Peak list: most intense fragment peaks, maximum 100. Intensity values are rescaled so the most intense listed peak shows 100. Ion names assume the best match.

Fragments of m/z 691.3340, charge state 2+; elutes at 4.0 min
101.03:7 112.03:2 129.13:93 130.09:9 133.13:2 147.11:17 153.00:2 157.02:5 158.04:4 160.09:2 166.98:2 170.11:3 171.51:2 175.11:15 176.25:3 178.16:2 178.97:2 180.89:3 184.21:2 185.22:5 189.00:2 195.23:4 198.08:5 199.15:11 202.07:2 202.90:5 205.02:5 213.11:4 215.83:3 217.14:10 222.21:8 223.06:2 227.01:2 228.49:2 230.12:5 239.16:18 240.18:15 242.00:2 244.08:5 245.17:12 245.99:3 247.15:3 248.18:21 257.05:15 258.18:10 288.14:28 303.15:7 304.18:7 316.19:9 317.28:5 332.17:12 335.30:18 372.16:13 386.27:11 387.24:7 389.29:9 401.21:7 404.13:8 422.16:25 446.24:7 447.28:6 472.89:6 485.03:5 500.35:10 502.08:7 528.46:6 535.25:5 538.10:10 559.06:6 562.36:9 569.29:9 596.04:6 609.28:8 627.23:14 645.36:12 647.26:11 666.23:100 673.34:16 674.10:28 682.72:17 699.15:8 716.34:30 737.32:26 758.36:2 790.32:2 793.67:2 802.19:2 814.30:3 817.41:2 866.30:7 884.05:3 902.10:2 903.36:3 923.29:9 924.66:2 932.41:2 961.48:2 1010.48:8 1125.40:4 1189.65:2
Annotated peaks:
y1: 147.11
y2: 248.18
y3: 335.30
y4: 422.16
y5: 569.29
y6: 666.23
y7: 737.32
y8: 866.30
y9: 923.29
y10: 1010.48
y11: 1125.40
b2: 257.05
b3: 372.16
b6: 645.36
b7: 716.34
y1-H2O: 129.13
y2-H2O: 230.12
y4-H2O: 404.13
b2-H2O: 239.16
b7-NH3: 699.15
a1: 101.03
b6-H2O or y12^2: 627.23
Candidates:
1. KQDSGEAPFSSTK | 99%
Formula: C58H92N16O23
Theoretical neutral mass: 1380.6521 Da
Share of listed intensity explained: 50%
Backbone bonds with an ion: 11 of 12
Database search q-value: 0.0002

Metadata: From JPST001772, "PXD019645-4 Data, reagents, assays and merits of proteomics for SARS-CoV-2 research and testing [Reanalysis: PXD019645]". The peptides result from digestion with trypsin. The data come from Orbitrap Fusion Lumos. MS2 resolution: low (0.5 m/z tolerance).